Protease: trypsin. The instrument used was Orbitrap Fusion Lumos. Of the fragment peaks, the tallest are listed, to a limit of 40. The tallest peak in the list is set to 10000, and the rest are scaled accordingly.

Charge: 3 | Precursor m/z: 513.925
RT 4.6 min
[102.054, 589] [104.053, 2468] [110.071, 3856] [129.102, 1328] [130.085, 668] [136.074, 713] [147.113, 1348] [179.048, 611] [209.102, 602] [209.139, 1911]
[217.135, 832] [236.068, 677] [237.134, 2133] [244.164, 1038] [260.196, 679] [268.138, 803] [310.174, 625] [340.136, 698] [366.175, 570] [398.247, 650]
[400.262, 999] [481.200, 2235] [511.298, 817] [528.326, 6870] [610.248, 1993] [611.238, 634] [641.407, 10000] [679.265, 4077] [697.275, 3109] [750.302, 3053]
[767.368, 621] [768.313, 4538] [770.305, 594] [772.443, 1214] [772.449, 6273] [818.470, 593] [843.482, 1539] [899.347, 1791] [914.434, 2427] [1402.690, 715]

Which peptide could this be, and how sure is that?
HVEDESAMLQRPK (confidence 99%)

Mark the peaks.
imm. E 102.054, imm. M 104.053, imm. H 110.071, y1-H2O 129.102, y1-NH3 130.085, y1 147.113, a2 209.139, b2 237.134, y2 244.164, b6-H2O²⁺ 340.136, b3 366.175, int(LQR) 398.247, y3 400.262, b4 481.200, y4-NH3 511.298, y4 528.326, b5 610.248, y5 641.407, b6-H2O 679.265, b6 697.275, b7-H2O 750.302, b7 768.313, y6 772.449, y7 843.482, b8 899.347, y12 1402.690

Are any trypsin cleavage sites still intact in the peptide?
None were missed.

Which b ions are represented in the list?
b2, b3, b4, b5, b6, b7 and b8.